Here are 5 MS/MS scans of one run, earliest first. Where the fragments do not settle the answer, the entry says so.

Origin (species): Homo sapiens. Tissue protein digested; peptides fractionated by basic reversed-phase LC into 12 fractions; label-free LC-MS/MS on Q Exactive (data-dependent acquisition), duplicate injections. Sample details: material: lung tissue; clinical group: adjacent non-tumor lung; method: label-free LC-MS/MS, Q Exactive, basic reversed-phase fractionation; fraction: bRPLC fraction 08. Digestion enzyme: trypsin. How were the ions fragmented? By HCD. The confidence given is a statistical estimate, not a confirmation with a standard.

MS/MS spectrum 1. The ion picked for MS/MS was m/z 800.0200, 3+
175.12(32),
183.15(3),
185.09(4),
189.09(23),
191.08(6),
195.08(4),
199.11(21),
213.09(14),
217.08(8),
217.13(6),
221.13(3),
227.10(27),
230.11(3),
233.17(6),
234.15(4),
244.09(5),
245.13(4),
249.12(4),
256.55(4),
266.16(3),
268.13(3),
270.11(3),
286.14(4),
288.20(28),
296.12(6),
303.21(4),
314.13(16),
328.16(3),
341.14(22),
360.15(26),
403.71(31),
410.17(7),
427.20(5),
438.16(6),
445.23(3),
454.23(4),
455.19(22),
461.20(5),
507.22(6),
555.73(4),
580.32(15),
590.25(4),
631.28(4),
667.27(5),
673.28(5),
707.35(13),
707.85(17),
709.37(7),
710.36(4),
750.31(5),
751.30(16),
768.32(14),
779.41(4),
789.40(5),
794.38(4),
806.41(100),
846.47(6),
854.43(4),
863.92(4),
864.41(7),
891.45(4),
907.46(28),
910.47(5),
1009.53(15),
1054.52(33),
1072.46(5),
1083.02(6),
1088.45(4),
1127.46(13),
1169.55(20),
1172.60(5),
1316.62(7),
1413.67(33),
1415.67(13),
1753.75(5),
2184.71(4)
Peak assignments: 175.12 (y1 +R); 303.21 (y2 +K); 580.32 (y4 +NY); 806.41 (y6 +PE); 403.71 (y6++); 907.46 (y7 +T); 454.23 (y7++); 1054.52 (y8 +F); 1169.55 (y9 +D); 1316.62 (y10 +F); 1413.67 (y11 +P); 707.35 (y11++); 217.08 (b2 +DT); 314.13 (b3 +P); 445.23 (y7-H2O++); 296.12 (b3-H2O); 189.09 (a2); 286.14 (a3); 185.09 (int. PD-CO); 199.11 (int. TP); 213.09 (int. PD); 217.13 (int. PF-CO); 221.13 (int. FT-CO); 227.10 (int. PE); 244.09 (int. EN); 245.13 (int. PF); 249.12 (int. FT); 341.14 (int. PEN); 360.15 (int. PFD); 410.17 (int. FDF); 461.20 (int. DTPF); 507.22 (int. PFDF); 673.28 (int. PDTPFD); 707.85 (y11++ 13C)
Suggested sequence: DTPEN[+0.9840]NPDTPFDFTPENYKR (55%); alternatively DTPENN[+0.9840]PDTPFDFTPENYKR (45%)
The peaks do not settle the modification site.

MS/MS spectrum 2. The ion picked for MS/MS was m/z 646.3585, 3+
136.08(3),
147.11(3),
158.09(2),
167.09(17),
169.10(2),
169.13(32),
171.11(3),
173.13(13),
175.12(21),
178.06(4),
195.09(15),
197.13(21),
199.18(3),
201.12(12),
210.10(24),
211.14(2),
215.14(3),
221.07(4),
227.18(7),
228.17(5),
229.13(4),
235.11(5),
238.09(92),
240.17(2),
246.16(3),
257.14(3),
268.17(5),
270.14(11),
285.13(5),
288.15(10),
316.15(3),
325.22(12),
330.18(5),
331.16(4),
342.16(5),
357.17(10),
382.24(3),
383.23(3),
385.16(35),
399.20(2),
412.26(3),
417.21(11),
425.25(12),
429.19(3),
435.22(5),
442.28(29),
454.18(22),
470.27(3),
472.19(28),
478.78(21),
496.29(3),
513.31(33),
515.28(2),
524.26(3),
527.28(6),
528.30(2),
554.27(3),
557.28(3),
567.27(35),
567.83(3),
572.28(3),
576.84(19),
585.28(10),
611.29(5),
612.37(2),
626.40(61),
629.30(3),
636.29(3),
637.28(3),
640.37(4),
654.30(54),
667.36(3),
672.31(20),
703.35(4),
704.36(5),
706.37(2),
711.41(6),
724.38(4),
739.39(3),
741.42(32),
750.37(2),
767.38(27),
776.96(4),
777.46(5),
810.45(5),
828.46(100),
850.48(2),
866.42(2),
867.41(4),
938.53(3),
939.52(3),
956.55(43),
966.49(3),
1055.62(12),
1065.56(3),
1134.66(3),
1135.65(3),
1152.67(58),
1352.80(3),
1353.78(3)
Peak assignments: 175.12 (y1 +R); 246.16 (y2 +A); 442.28 (y4 +PV); 513.31 (y5 +A); 626.40 (y6 +I); 741.42 (y7 +D); 828.46 (y8 +S); 956.55 (y9 +K); 478.78 (y9++); 1055.62 (y10 +V); 1152.67 (y11 +P); 576.84 (y11++); 776.96 (y15++); 850.48 (y16++ +F); 238.09 (b2 +[+43.0058]-GH); 385.16 (b3 +F); 472.19 (b4 +S); 585.28 (b5 +I); 672.31 (b6 +S); 158.09 (y1-NH3); 229.13 (y2-NH3); 425.25 (y4-NH3); 496.29 (y5-NH3); 810.45 (y8-H2O); 939.52 (y9-NH3); 470.27 (y9-NH3++); 1134.66 (y11-H2O); 1135.65 (y11-NH3); 567.83 (y11-H2O++); 454.18 (b4-H2O); 567.27 (b5-H2O); 654.30 (b6-H2O); 767.38 (b7-H2O); 739.39 (b14-H2O++); 210.10 (a2); 357.17 (a3); 557.28 (a5); 169.10 (int. AP); 169.13 (int. PV-CO); 171.11 (int. VA); 173.13 (int. SI-CO); 197.13 (int. PV); 201.12 (int. SI); 211.14 (int. IP); 228.17 (int. VK); 235.11 (int. FS); 257.14 (int. HF-CO); 268.17 (int. APV); 270.14 (int. SIS-H2O); 285.13 (int. HF); 288.15 (int. SIS); 316.15 (int. SDI); 325.22 (int. PVK); 412.26 (int. PVKS); 435.22 (int. FSIS); 527.28 (int. PVKSD); 640.37 (int. PVKSDI); 777.46 (y15++ 13C)
Suggested sequence: [+43.0058]-GHFSISIPVKSDIAPVAR (99%)

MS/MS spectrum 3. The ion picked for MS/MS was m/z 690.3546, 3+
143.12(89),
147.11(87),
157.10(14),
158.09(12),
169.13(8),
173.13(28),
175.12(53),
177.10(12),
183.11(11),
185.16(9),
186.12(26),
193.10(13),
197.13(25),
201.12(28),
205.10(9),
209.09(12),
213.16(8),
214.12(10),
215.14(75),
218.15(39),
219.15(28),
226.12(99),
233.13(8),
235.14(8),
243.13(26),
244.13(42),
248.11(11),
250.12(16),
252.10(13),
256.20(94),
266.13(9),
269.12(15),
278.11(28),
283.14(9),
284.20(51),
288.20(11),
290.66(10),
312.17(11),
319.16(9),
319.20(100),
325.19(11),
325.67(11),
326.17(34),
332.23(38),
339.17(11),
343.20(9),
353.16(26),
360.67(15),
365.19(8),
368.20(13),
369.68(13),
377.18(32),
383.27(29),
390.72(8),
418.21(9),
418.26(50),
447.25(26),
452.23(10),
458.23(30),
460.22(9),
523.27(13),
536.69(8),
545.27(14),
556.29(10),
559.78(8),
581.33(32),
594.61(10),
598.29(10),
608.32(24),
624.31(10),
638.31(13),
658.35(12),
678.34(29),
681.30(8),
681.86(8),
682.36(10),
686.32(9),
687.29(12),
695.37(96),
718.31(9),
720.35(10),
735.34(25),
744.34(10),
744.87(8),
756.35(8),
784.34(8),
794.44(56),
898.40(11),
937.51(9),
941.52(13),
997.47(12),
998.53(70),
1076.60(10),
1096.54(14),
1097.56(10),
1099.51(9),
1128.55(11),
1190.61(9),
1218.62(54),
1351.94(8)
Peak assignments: 147.11 (y1 +K); 218.15 (y2 +A); 319.20 (y3 +T); 418.26 (y4 +V); 581.33 (y5 +Y); 695.37 (y6 +N); 794.44 (y7 +V); 941.52 (y8 +F); 998.53 (y9 +G); 1218.62 (y11 +GY); 326.17 (b6++); 369.68 (b7++ +S); 1128.55 (b11); 638.31 (b12++ +F); 744.87 (b14++ +VN); 201.12 (y2-NH3); 678.34 (y6-NH3); 269.12 (b2-H2O); 368.20 (b3-H2O); 720.35 (b7-H2O); 360.67 (b7-H2O++); 266.13 (int. AGH); 278.11 (int. GYG); 353.16 (int. AGHS); 365.19 (int. VAGH); 377.18 (int. VNY); 418.21 (int. GFVN)
Suggested sequence: [+43.0058]-DKVAGHSLGYGFVNYVTAK (99%)

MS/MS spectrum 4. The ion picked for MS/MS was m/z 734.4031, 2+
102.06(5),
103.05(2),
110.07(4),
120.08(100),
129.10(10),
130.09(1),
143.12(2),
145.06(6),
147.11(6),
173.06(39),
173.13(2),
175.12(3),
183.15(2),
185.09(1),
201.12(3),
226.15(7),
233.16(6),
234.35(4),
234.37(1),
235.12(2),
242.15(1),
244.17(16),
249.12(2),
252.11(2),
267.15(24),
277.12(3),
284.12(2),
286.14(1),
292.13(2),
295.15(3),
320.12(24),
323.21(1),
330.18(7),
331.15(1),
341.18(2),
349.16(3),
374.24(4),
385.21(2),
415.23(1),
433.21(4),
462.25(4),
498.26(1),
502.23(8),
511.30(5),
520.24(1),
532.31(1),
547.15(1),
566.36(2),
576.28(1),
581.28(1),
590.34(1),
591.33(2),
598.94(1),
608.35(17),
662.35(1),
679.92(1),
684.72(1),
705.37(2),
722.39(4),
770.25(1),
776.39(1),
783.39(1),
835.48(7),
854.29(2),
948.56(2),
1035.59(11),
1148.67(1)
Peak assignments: 147.11 (y1 +K); 374.24 (y3 +NL); 511.30 (y4 +H); 608.35 (y5 +P); 722.39 (y6 +N); 835.48 (y7 +I); 948.56 (y8 +I); 1035.59 (y9 +S); 1148.67 (y10 +I); 173.06 (b1 +[+43.0058]-E); 320.12 (b2 +F); 433.21 (b3 +I); 520.24 (b4 +S); 129.10 (y1-H2O); 130.09 (y1-NH3); 591.33 (y5-NH3); 705.37 (y6-NH3); 502.23 (b4-H2O); 145.06 (a1); 292.13 (a2); 173.13 (int. IS-CO); 201.12 (int. IS); 235.12 (int. PH); 252.11 (int. HN); 349.16 (int. NPH); 462.25 (int. INPH); 102.06 (imm(E)); 110.07 (imm(H)); 120.08 (imm(F))
Suggested sequence: [+43.0058]-EFISIINPHNLK (99%)

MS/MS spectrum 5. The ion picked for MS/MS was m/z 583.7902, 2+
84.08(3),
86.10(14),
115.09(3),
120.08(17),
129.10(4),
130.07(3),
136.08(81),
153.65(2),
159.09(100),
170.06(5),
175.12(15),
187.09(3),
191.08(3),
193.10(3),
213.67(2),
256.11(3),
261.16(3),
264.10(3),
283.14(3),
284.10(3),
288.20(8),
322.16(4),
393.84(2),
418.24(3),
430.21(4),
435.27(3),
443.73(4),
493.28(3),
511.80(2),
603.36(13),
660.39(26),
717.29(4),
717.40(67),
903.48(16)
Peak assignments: 175.12 (y1 +R); 288.20 (y2 +L); 435.27 (y3 +F); 603.36 (y5 +PA); 660.39 (y6 +G); 717.40 (y7 +G); 903.48 (y8 +W); 264.10 (b2 +[+43.0058]-GY); 418.24 (y3-NH3); 443.73 (y8-NH3++); 261.16 (int. FL); 283.14 (int. GGPA); 86.10 (imm(L/I)); 120.08 (imm(F)); 136.08 (imm(Y)); 159.09 (imm(W))
Suggested sequence: [+43.0058]-GYWGGPAFLR (99%)